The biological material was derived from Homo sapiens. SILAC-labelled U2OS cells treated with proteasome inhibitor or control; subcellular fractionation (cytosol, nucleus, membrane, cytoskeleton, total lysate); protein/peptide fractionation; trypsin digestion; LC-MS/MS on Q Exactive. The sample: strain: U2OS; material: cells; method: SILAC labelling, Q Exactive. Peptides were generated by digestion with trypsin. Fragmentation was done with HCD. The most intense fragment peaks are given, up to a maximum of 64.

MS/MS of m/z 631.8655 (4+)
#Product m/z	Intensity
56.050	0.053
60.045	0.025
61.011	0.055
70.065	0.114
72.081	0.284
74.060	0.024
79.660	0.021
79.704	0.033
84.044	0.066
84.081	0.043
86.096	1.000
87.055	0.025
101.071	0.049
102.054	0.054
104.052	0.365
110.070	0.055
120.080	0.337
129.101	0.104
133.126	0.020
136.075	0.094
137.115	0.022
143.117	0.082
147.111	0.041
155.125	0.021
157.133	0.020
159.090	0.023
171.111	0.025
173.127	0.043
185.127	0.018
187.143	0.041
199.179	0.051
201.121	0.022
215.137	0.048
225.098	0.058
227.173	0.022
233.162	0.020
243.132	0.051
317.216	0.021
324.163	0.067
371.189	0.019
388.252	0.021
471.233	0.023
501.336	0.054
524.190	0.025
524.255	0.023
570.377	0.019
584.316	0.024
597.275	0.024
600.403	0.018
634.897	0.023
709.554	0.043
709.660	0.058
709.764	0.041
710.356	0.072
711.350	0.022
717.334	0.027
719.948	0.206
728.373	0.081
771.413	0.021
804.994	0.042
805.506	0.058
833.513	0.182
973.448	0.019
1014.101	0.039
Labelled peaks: 60.045 a(1) | 72.081 imm. V | 74.060 y(1)++ | 84.044 imm. E-H2O | 84.081 imm. K-NH3 | 86.096 imm. L/I | 87.055 imm. N | 102.054 imm. E | 104.052 imm. M | 110.070 imm. H | 120.080 imm. F | 129.101 y(1)-H2O | 143.117 int GL-CO | 147.111 y(1) | 157.133 int IA-CO | 171.111 int GL | 173.127 int LS-CO | 185.127 int IA | 201.121 int LS | 215.137 int LE-CO | 225.098 b(2) | 243.132 int LE | 317.216 y(3) | 324.163 b(3) | 388.252 y(4) | 471.233 b(4) | 501.336 y(5) | 570.377 y(11)++ | 584.316 b(5) | 600.403 y(6) | 634.897 y(12)++ | 710.356 b(7)-H2O | 719.948 y(14)++ | 728.373 b(7) | 804.994 y(16)++ | 833.513 y(17)++ | 973.448 b(10)
Proposed sequence: SHVFLSGMGGLGLEIAKNLVLAGIK
Confidence: firm
Modified residues: none | Molecular formula: C115H194N30O31S | Calculated monoisotopic mass: 2523.4247 Da | Precursor mass error: +3.2 ppm | Share of listed intensity explained: 78% | Species: Homo sapiens | Precursor neutral mass: 2523.433 Da | Order not fixed by the main ion series: S1-H2, S6-G7, G12-L13, I15-L19, G23-I24